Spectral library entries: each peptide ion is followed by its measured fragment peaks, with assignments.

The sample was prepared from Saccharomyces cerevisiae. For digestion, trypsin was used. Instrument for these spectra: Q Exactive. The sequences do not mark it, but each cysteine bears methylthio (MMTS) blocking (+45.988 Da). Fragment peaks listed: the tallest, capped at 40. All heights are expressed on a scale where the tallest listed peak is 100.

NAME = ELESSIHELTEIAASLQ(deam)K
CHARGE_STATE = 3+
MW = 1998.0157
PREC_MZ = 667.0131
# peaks
420.972 100
618.344 43 y6
197.128 38
215.139 36 a2
907.443 23
547.307 22 y5
731.430 21 y7
476.272 16 y4
243.133 15 b2
183.149 13
961.519 13 y9
860.470 13 y8
1117.605 12
225.123 11 b2-H2O
1250.584 10 b11-H2O
1020.517 10
276.156 9 y2
1203.634 9 y11
834.393 9
175.118 9
359.027 9
1103.532 9
173.128 9 internal-SI-CO
147.112 8 y1
1074.603 8 y10
933.459 5
211.143 5
906.465 5
258.145 5 y2-H2O
871.437 5
187.143 5
1233.559 5
1232.574 4
201.123 4 internal-SI
185.128 4 internal-IA
670.858 4 y12^2
554.253 4
869.946 4 y16-H2O^2
246.153 4
1121.546 4 b10-H2O
ID confidence: confident, 99%

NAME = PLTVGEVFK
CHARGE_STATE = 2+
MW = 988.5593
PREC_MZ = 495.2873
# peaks
70.066 100 P immonium
86.097 79 L/I immonium
183.149 59 a2
72.081 55 V immonium
284.196 33 a3
779.429 29 y7
129.102 20 y1-H2O
385.254 17
120.081 17 F immonium
211.143 17 b2
84.081 17 K-NH3 immonium
270.180 16
629.387 16
249.123 15
628.385 15
147.112 14 y1
627.383 14
229.118 12 internal-EV
294.180 12 y2
355.269 12
579.314 12 y5
175.119 12
499.340 12
167.081 11
498.339 11
130.086 10 y1-NH3
201.123 10 internal-TV
313.186 10
185.091 10
728.458 10
383.264 9
233.094 8
727.454 8
136.075 8
726.455 8
102.055 7 E immonium
793.366 7
157.133 7
678.379 7 y6
393.248 7 y3
ID confidence: confident, 99%

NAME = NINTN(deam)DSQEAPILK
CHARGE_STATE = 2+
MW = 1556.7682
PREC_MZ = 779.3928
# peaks
200.139 100 a2
470.332 60 y4
228.133 31 b2
1330.640 28 y12
1115.558 27 y10
885.500 21 y8
541.369 19 y5
260.196 17 y2
1216.597 16 y11
183.112 14
216.097 14 internal-NT
147.112 13 y1
155.117 12
1000.534 12 y9
670.411 12 y6
175.118 11
1313.620 11 y12-NH3
129.102 8 y1-H2O
342.175 7 b3
188.102 6 internal-NT-CO
141.101 6
211.143 6 internal-PI
324.227 6 internal-PIL
657.318 6 y12-NH3^2
130.086 4 y1-NH3
429.122 4
855.490 3
798.469 3 y7
844.295 3
718.852 3
171.076 3
325.149 3 b3-NH3
630.335 3
1114.567 2
1074.481 2
665.823 2 y12^2
1312.626 2 y12-H2O
183.148 2 internal-PI-CO
1098.524 2 y10-NH3
443.225 2 b4
ID confidence: confident, 99%

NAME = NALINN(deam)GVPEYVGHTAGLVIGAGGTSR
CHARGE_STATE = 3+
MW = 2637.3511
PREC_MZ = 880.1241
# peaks
299.170 100 b3
1187.573 63
921.475 56 y19^2
1353.719 41 y15
186.087 39 b2
1159.642 33 y13
605.297 25 y7
987.558 25 y11
1186.577 25 b11
240.097 22
1058.590 21 y12
870.422 21
1841.943 20 y19
1000.021 20 y21^2 isotope
353.179 20
1501.739 20
718.385 19 y8
271.175 19 a3
714.346 19
1114.051 18 y23^2
1388.645 16
1171.096 15
817.454 15 y9
435.159 14
257.123 14
1296.702 14 y14
999.523 13 y21^2
227.102 13 internal-PE
1452.785 13 y16
961.481 12
239.113 12 internal-HT
1301.630 12
249.098 11
1057.040 11 y22^2
390.165 11 internal-PEY
1057.526 11
369.139 10
199.180 10
813.408 10
1105.538 10 y23-NH3^2
ID confidence: fairly confident, 95%

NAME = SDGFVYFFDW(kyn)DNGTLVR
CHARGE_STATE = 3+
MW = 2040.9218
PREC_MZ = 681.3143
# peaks
659.383 100 y6
774.406 96 y7
283.143 71 internal-YF-CO
545.337 62 y5
964.485 62 y8
1079.505 57 y9
260.087 50 b3
379.160 49 a4
203.066 47 b2
267.148 43
403.160 43
1226.586 42 y10
175.118 40 y1
174.054 38
361.149 38
407.154 34 b4
263.102 33 internal-FD
387.269 21 y3
311.137 16 internal-YF
320.124 15 internal-DGF
478.230 15
146.059 15
157.061 14
647.382 14
271.071 14
263.138 13 internal-VY
235.143 13 internal-VY-CO
306.110 13
947.462 13 y8-NH3
516.242 12
1061.506 12 y9-H2O
175.071 12 a2
410.168 11 internal-FFD
247.108 11
177.103 11
226.118 11
304.164 11 internal-GFV
233.164 10
ID confidence: fairly confident, 90%